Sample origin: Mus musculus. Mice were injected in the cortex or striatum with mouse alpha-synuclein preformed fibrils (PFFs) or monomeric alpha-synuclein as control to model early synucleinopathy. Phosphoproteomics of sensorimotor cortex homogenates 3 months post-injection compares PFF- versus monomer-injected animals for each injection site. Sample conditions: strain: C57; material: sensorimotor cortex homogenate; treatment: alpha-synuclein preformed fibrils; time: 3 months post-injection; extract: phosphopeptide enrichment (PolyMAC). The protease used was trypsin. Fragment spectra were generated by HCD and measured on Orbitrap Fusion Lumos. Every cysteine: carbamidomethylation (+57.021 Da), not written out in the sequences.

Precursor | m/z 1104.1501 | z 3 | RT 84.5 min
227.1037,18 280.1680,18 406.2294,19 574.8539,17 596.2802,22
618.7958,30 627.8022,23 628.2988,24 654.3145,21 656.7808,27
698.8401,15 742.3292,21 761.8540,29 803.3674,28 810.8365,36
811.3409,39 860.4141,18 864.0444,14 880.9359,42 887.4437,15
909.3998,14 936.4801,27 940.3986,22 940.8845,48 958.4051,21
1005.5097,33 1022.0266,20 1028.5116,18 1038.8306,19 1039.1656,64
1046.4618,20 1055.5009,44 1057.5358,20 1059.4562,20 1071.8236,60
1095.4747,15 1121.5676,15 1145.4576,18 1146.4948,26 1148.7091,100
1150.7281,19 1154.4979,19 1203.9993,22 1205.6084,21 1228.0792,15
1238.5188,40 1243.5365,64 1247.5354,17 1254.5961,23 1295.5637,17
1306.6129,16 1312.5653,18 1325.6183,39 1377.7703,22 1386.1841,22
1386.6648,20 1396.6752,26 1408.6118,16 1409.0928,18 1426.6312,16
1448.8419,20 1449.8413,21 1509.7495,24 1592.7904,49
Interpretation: RPEFFTFGGNTAALT[Phospho]PLS[Phospho]PSTSENCSAYK, probability 90%
Formula: C139H210N36O52P2S
Monoisotopic mass: 3309.4091 Da
Error: +5.9 ppm
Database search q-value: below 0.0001
Observed mass: 3309.428 Da
Order not fixed by the main ion series: R1-T11, P16-S18, S22-E23, N24-K29
Peak identities:
- 618.7958: b11-H2O(2+)
- 627.8022: b11(2+)
- 628.2988: b11(2+) M+1
- 654.3145: b12-H2O(2+)
- 656.7808: y12-H3PO4(2+)
- 698.8401: b13(2+)
- 742.3292: y6
- 761.8540: y14-H3PO4(2+)
- 810.8365: y14(2+)
- 811.3409: y14(2+) M+1
- 940.3986: y8-H2O
- 958.4051: y8
- 1059.4562: y9
- 1146.4948: y10
- 1243.5365: y11
- 1254.5961: b11
- 1312.5653: y12-H3PO4
- 1325.6183: b12
- 1396.6752: b13
- 1509.7495: b14
- 1592.7904: b15-H3PO4